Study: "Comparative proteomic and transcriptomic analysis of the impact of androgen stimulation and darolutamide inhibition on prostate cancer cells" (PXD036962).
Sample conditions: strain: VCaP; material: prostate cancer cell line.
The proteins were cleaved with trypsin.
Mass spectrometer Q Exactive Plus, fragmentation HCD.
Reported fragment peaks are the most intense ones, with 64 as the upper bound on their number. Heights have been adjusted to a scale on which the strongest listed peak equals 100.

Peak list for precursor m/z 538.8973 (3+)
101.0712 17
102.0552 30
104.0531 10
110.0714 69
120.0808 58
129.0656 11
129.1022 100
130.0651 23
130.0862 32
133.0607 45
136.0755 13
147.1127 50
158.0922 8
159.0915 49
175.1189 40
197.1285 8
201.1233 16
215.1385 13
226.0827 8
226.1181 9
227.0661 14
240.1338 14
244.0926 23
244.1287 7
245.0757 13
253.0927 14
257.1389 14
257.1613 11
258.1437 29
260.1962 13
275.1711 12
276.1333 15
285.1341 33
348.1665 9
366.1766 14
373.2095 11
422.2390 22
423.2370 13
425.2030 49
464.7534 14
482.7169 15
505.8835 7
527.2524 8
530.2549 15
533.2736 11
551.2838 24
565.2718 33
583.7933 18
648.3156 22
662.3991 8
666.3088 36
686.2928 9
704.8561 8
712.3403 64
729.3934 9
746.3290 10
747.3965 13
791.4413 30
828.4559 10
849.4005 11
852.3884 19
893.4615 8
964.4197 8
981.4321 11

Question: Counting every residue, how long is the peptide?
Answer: It contains 12 residues.

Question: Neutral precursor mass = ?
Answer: 1613.670 Da, calculated as (m/z − 1.00728) × 3.

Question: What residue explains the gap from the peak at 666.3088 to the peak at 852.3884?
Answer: Spacing 186.0796 -> tryptophan (W), residue mass 186.0793.

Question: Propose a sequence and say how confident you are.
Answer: DQM[+15.9949]DKEWDEFQK (near certain)

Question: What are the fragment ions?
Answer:
- 129.1022: y1-H2O
- 120.0808: immonium F
- 147.1127: y1
- 159.0915: immonium W
- 666.3088: y5
- 130.0862: y1-NH3
- 102.0552: immonium E
- 258.1437: y2-NH3
- 551.2838: y4
- 244.0926: b2
- 422.2390: y3
- 852.3884: y6
- 101.0712: immonium Q
- 227.0661: b2-NH3
- 275.1711: y2
- 533.2736: y4-H2O
- 981.4321: y7
- 257.1613: y2-H2O
- 104.0531: immonium M
- 686.2928: y10++
- 226.0827: b2-H2O

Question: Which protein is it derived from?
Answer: Zinc finger protein 830 (ZNF830, Q96NB3), residues 268 to 279.